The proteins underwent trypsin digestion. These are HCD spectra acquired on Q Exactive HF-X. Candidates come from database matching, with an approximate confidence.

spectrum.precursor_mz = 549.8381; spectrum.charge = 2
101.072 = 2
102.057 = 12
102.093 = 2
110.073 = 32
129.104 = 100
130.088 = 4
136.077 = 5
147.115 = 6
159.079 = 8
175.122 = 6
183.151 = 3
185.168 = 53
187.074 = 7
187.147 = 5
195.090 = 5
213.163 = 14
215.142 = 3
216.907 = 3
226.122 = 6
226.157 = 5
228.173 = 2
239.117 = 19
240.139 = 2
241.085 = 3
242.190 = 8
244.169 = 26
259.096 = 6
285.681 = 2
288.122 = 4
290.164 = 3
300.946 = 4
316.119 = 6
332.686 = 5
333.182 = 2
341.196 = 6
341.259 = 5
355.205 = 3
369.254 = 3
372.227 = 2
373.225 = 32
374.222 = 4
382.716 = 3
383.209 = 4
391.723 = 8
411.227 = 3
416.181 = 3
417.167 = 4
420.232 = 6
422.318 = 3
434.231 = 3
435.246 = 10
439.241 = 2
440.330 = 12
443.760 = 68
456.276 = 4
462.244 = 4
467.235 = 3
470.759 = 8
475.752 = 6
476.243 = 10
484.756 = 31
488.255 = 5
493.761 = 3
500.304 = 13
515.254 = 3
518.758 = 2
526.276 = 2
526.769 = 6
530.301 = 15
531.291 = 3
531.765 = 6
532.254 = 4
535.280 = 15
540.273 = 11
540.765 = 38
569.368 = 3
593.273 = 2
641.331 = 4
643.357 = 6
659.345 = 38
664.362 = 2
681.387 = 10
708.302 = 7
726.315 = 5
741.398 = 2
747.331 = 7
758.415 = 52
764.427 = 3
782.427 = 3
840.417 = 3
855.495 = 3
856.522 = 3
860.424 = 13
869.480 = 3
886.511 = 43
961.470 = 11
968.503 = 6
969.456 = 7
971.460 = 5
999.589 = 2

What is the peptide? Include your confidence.
VIKVEGTQPK [0.99]

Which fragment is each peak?
101.072 immonium Q; 102.057 immonium E; 129.104 y1-H2O+; 130.088 y1-NH3+; 147.115 y1+; 185.168 a2+; 213.163 b2+; 226.157 y2-H2O+; 244.169 y2+; 288.122 int EGT; 341.259 b3+; 355.205 y3-NH3+; 372.227 y3+; 416.181 int EGTQ; 422.318 b4-H2O+; 435.246 y8-NH3++; 440.330 b4+; 443.760 y8++; 500.304 y9++; 530.301 y5+; 569.368 b5+; 641.331 y6-H2O+; 659.345 y6+; 758.415 y7+; 869.480 y8-NH3+; 886.511 y8+; 999.589 y9+